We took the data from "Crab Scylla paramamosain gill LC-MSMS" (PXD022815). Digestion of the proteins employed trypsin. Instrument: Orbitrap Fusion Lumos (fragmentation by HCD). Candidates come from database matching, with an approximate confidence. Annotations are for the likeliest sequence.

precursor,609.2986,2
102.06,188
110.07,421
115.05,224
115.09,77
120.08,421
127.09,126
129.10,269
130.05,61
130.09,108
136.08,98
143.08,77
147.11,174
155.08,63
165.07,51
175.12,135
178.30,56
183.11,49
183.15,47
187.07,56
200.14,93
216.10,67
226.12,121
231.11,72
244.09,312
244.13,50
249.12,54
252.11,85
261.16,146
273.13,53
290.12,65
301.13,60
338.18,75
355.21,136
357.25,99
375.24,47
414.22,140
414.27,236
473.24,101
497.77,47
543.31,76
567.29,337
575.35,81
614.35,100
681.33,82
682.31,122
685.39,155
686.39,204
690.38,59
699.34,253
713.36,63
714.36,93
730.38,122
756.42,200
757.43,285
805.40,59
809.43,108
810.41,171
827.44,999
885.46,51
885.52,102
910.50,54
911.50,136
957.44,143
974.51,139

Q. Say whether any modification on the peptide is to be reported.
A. No modification to report.

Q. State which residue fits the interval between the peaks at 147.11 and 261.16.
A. Gap of 114.05 observed, consistent with residue mass 114.04 for asparagine (N).

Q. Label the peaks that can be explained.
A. 147.11 = y1 +K, 261.16 = y2 +N, 473.24 = y4 +PD, 730.38 = y6 +TR, 827.44 = y7 +P, 414.22 = y7++, 974.51 = y8 +F, 115.05 = b2 +GG, 244.09 = b3 +E, 957.44 = b9, 129.10 = y1-H2O, 130.09 = y1-NH3, 244.13 = y2-NH3, 713.36 = y6-NH3, 809.43 = y7-H2O, 810.41 = y7-NH3, 216.10 = a3, 355.21 = PTR internal, 567.29 = PTRPD internal, 681.33 = PTRPDN internal, 102.06 = E immonium, 120.08 = F immonium

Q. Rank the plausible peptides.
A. GGEFPTRPDNK (near certain, 99%)

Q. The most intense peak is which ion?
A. The peak at m/z 827.44 comes from y7, that is, the last 7 residues (PTRPDNK), charge 1+.

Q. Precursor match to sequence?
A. -0.8 ppm, based on a calculated m/z of 609.2991.